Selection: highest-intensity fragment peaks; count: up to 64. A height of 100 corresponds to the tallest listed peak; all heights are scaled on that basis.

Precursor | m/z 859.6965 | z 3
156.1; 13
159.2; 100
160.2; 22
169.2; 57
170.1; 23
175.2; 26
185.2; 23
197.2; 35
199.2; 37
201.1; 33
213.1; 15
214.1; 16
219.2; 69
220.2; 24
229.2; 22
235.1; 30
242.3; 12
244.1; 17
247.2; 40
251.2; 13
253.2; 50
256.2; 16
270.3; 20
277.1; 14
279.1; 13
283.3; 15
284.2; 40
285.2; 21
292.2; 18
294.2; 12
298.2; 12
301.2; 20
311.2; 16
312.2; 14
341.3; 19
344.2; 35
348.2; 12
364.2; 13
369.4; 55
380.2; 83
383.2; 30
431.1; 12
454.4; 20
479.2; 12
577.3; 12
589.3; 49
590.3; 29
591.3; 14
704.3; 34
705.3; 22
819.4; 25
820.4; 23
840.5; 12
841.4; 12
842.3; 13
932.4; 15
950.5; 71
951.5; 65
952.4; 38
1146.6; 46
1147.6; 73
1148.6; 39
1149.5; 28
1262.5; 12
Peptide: VFYSNNDYQWNPVMDDNGNER
Reliability: good
Formula: C111H153N31O39S
Calculated monoisotopic mass: 2576.0663 Da
Intensity explained: 28%
Backbone bonds with an ion: 8 of 20
Protein: Hemocytin isoform X1 (LOC411597, A0A7M7GRN2)
Location: 2237-2257
Residues the ladder does not order: V1-F2, Y3-D7, Y8-N11, P12-V13, N17-E20
Fragment ions:
156.1; 13 <?>
159.2; 100 <imm(W)>
160.2; 22 <?>
169.2; 57 <?>
170.1; 23 <?>
175.2; 26 <y1>
185.2; 23 <?>
197.2; 35 <?>
199.2; 37 <?>
201.1; 33 <?>
213.1; 15 <?>
214.1; 16 <?>
219.2; 69 <a2>
220.2; 24 <?>
229.2; 22 <b2-H2O>
235.1; 30 <?>
242.3; 12 <?>
244.1; 17 <?>
247.2; 40 <b2>
251.2; 13 <?>
253.2; 50 <?>
256.2; 16 <?>
270.3; 20 <?>
277.1; 14 <?>
279.1; 13 <?>
283.3; 15 <?>
284.2; 40 <?>
285.2; 21 <?>
292.2; 18 <?>
294.2; 12 <?>
298.2; 12 <?>
301.2; 20 <?>
311.2; 16 <?>
312.2; 14 <?>
341.3; 19 <?>
344.2; 35 <?>
348.2; 12 <?>
364.2; 13 <?>
369.4; 55 <?>
380.2; 83 <?>
383.2; 30 <?>
431.1; 12 <?>
454.4; 20 <?>
479.2; 12 <?>
577.3; 12 <?>
589.3; 49 <y5>
590.3; 29 <?>
591.3; 14 <?>
704.3; 34 <y6>
705.3; 22 <?>
819.4; 25 <y7>
820.4; 23 <?>
840.5; 12 <b7>
841.4; 12 <?>
842.3; 13 <?>
932.4; 15 <y8-H2O>
950.5; 71 <y8>
951.5; 65 <?>
952.4; 38 <?>
1146.6; 46 <y10>
1147.6; 73 <?>
1148.6; 39 <?>
1149.5; 28 <?>
1262.5; 12 <?>

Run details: The sample was taken from Apis mellifera. Recorded for this sample: material: hemocytes; extract: cell-surface tryptic shaving peptides. Enzyme: trypsin. The instrument was Orbitrap Exploris 240, and the fragmentation method was HCD. Expect fragment mass errors of up to 0.5 m/z.